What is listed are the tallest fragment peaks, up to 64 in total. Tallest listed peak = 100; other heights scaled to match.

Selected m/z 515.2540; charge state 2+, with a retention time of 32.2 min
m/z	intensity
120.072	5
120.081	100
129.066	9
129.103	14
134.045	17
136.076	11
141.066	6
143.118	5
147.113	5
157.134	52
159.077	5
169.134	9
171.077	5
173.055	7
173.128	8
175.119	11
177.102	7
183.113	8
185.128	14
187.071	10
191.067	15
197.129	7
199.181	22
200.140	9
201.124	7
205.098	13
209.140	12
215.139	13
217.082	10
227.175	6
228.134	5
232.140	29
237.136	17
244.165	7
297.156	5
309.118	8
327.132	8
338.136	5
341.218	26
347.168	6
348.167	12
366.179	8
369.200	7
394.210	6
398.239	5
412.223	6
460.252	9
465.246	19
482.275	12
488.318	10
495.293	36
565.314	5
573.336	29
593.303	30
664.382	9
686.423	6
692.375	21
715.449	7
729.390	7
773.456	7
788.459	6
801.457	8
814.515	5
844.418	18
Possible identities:
1) HVEVQVFGD (99%)
Formula: C46H68N12O15
Calculated monoisotopic mass: 1028.4927 Da
Mass error: +0.7 ppm
Explained intensity: 34%
Bonds covered: 7 of 8
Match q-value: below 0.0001
Protein: Methylcrotonoyl-CoA carboxylase subunit alpha, mitochondrial (Mccc1, Q99MR8)
Residues: 251-259
Specificity: one end was not made by the enzyme
Residues the ladder does not order: H1-V2
Assigned peaks:
* 120.081 = Imm-F
* 134.045 = y1
* 173.055 = y2-H2O
* 191.067 = y2
* 209.140 = a2
* 237.136 = b2
* 297.156 = b5²⁺
* 338.136 = y3
* 348.167 = b3-H2O
* 366.179 = b3
* 465.246 = b4
* 565.314 = a5
* 593.303 = b5
* 664.382 = a6
* 692.375 = b6

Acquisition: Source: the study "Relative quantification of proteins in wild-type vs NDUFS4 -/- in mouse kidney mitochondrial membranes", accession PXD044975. Species: Mus musculus. The study examines how loss of complex I subunit NDUFS4, in a mouse model of Leigh syndrome, affects complex I structure, assembly and function. This dataset gives label-free relative quantification of proteins in kidney mitochondrial membranes from wild-type and ndufs4 knockout littermates, with repeated injections of one sample per genotype. Conditions of this sample: material: kidney mitochondrial membranes; genotype: wild type; health: healthy; time: age 4-5 weeks. Protein digestion was performed with trypsin. Instrument = Q Exactive HF; fragmentation = HCD.